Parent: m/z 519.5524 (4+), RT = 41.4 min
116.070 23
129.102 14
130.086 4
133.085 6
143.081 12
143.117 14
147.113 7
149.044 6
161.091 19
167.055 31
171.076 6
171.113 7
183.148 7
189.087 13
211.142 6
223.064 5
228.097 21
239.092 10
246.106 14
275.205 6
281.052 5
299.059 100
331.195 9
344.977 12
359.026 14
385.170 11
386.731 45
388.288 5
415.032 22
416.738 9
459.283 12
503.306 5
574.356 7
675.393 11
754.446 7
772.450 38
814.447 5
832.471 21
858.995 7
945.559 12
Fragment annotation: 129.102 y1-18 | 130.086 y1-17 | 147.113 y1 | 161.091 a2 | 171.076 b2-18 | 189.087 b2 | 228.097 b3-18 | 246.106 b3 | 275.205 y2 | 385.170 int. PTAD | 386.731 y7^2 | 388.288 y3 | 503.306 y4 | 574.356 y5 | 675.393 y6 | 754.446 y7-18 | 772.450 y7 | 858.995 y17^2
Potential peptides:
1. STGLPLVLHGGTGIPTADIKK (0.90)
Modifications: none | Chemical formula: C93H159N25O28 | Calculated mass: 2074.1786 Da | Backbone bonds with an ion: 10 of 20 | Organism: Bacillus subtilis

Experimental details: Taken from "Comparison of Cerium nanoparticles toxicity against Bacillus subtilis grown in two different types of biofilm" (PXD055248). This sample is of Bacillus subtilis origin. The study compares the proteome of Bacillus subtilis grown in two biofilm modes, pellicle biofilm and swarming, and the bacterial response to cerium oxide and SiO2 nanoparticles at high and low concentrations in each mode. Shotgun proteomics was used to find differences linked to growth mode, such as sporulation, and to nanoparticle exposure, such as iron homeostasis. Recorded for this sample: strain: NCIB3610. The digest was prepared with trypsin. The instrument used was Q Exactive.